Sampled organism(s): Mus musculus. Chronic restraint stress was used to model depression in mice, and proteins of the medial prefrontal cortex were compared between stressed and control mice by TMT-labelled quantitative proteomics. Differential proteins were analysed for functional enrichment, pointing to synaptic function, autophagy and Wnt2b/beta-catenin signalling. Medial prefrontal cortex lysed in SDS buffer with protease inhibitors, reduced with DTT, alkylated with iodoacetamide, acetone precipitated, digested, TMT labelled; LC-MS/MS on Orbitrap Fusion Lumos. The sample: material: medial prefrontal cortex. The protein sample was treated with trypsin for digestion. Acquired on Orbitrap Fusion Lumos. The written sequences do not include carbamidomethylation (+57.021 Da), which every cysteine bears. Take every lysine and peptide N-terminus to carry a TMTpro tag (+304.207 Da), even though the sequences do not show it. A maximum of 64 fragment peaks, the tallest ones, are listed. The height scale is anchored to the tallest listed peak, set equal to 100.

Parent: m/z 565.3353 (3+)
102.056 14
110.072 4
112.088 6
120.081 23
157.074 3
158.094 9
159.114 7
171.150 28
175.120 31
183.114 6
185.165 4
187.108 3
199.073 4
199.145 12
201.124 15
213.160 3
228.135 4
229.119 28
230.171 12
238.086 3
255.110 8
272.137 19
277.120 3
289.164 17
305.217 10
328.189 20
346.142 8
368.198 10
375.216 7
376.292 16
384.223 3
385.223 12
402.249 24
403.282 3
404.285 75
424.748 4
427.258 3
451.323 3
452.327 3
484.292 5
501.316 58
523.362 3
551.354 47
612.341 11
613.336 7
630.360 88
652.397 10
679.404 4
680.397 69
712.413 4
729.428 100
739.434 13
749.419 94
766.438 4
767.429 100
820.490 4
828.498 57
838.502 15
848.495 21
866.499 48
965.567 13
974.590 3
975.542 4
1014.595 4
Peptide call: VFESVVVEVLNR
Posterior probability: 0.99
Error: +6.2 ppm
Protein: Intermembrane lipid transfer protein VPS13A (Vps13a, Q5H8C4)
Taxon: Mus musculus
Neutral mass: 1692.984 Da
Order not fixed by the main ion series: none
Peak assignments: imm E at 102.06, imm R-NH3 at 112.09, imm F at 120.08, y1-NH3+ at 158.09, int. SV-CO at 159.11, int. VV-CO at 171.15, y1+ at 175.12, int. VL-CO at 185.17, int. SV at 187.11, int. VV at 199.15, int. VE-CO at 201.12, int. VL at 213.16, int. LN at 228.14, int. VE at 229.12, y2-NH3+ at 272.14, int. FE at 277.12, y2+ at 289.16, whole tag at 305.22, int. VVE at 328.19, a1+ at 376.29, y3-NH3+ at 385.22, y3+ at 402.25, b1+ at 404.29, int. VVVE at 427.26, y4-NH3+ at 484.29, y4+ at 501.32, a2+ at 523.36, b2+ at 551.35, y5-NH3+ at 613.34, y5+ at 630.36, a3+ at 652.40, b3+ at 680.40, y6+ at 729.43, a4+ at 739.43, b4-H2O+ at 749.42, b4+ at 767.43, y7+ at 828.50, a5+ at 838.50, b5-H2O+ at 848.50, b5+ at 866.50, b6+ at 965.57, y9+ at 1014.60